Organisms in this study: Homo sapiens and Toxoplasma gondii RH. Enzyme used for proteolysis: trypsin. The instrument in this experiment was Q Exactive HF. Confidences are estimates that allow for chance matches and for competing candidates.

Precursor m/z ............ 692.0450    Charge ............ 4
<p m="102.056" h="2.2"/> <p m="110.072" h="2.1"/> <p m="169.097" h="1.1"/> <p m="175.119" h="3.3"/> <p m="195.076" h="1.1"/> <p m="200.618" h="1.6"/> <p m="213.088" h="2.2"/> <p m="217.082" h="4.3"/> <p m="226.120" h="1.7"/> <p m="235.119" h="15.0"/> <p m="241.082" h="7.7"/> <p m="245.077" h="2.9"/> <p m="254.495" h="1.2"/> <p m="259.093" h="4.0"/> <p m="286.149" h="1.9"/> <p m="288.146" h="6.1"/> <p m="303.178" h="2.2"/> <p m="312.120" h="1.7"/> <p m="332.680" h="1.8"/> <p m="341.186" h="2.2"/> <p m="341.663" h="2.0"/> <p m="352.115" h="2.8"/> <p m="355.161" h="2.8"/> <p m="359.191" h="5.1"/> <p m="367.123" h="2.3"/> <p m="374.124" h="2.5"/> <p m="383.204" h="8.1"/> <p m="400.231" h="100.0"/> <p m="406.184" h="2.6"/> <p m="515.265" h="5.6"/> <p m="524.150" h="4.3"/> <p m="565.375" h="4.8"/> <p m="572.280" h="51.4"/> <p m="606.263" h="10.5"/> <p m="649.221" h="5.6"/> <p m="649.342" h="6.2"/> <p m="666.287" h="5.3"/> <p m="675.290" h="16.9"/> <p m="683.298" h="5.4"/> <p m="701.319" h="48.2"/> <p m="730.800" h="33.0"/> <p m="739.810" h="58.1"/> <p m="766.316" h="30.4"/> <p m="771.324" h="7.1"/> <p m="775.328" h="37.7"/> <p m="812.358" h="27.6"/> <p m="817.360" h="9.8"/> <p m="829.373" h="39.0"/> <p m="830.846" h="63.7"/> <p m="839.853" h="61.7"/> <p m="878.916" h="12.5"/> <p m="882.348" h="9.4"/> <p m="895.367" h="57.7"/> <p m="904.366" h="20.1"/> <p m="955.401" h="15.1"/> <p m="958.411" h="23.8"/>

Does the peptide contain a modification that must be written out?
No, none to report.

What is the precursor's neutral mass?
Neutral mass = 4 × (m/z − 1.00728) = 2764.151 Da.

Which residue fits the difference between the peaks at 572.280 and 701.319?
The residue mass of glutamate (E) is 129.043, which matches the gap of 129.039.

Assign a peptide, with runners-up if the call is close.
HPAADAEEDRQEEAEEEQEGDPQR
Probability: 99%

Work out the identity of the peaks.
102.06: immonium E, 110.07: immonium H, 169.10: internal PA, 175.12: y(1), 200.62: y(3)(2+), 213.09: internal DP, 217.08: internal ED-CO, 226.12: internal PQ, 235.12: b(2), 241.08: internal EE-H2O, 245.08: internal ED, 259.09: internal EE, 286.15: y(2)-NH3, 288.15: b(3)-H2O, 303.18: y(2), 355.16: internal PAAD, 383.20: y(3)-NH3, 400.23: y(3), 406.18: y(7)-H2O(2+), 572.28: y(5), 666.29: b(12)-H2O(2+), 675.29: b(12)(2+), 701.32: y(6), 730.80: b(13)-H2O(2+), 739.81: b(13)(2+), 766.32: b(14)-H2O(2+), 775.33: b(14)(2+), 812.36: y(7)-NH3, 829.37: y(7), 830.85: b(15)-H2O(2+), 839.85: b(15)(2+), 895.37: b(16)-H2O(2+), 904.37: b(16)(2+)

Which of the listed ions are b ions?
b2, b12, b13, b14, b15 and b16.

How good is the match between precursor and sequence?
The deviation from the calculated m/z of 692.0434 is +2.3 ppm.

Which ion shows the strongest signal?
Peak at m/z 400.231, assigned y(3): the last 3 residues (PQR), charge 1+.